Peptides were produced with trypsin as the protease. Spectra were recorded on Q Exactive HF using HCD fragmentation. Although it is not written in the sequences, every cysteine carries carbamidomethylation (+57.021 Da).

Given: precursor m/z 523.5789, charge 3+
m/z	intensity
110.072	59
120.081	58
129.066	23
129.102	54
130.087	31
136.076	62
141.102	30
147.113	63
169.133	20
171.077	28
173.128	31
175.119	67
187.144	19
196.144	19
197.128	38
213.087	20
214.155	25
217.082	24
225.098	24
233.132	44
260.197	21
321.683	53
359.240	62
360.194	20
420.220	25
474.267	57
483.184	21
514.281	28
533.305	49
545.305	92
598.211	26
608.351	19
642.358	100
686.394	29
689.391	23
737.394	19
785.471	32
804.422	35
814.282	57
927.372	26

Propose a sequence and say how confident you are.
TDDTHEDLPADIAR
Reliability: high, 99%

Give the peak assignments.
immonium H 110.07; y_1 175.12; b_2 217.08; y_6++ 321.68; y_3 359.24; y_4 474.27; int DTHE 483.18; y_5 545.31; y_6 642.36; b_7 814.28; b_8 927.37